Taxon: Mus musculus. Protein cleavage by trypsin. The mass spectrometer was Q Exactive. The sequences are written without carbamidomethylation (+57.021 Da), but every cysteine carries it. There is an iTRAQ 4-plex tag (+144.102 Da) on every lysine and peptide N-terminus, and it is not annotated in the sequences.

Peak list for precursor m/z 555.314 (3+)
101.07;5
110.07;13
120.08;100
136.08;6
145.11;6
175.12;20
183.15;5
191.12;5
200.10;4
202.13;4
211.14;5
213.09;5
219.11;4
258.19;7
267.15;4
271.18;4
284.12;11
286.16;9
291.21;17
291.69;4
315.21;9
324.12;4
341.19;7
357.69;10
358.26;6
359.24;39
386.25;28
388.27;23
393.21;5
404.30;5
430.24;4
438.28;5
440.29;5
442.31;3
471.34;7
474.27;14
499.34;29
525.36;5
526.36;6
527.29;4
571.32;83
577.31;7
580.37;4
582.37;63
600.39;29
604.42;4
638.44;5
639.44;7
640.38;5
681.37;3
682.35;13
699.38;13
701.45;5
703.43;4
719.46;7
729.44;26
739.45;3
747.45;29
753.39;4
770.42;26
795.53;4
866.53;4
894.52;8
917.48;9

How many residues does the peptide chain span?
It has 14 residues.

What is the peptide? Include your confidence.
{"IGALTFFAQPDALR": "99%"}

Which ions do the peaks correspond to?
101.07: Imm-Q | 120.08: Imm-F | 145.11: intact tag | 175.12: y_1 | 191.12: FA-28 internal | 200.10: AQ internal | 213.09: PD internal | 219.11: FA internal | 258.19: b_1 | 271.18: y_2-17 | 284.12: PDA internal | 286.16: y_5^2 | 315.21: b_2 | 341.19: y_6-18^2 | 358.26: a_3 | 359.24: y_3 | 386.25: b_3 | 471.34: a_4 | 474.27: y_4 | 499.34: b_4 | 571.32: y_5 | 582.37: b_5-18 | 600.39: b_5 | 681.37: y_6-18 | 682.35: y_6-17 | 699.38: y_6 | 719.46: a_6 | 729.44: b_6-18 | 747.45: b_6 | 753.39: y_7-17 | 770.42: y_7 | 866.53: a_7 | 894.52: b_7 | 917.48: y_8

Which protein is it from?
Long-chain-fatty-acid--CoA ligase ACSBG2 (Acsbg2, Q2XU92), residues 289 to 302.

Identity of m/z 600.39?
Identity of m/z 600.39: b_5 - the first 5 residues (IGALT), charge 1+.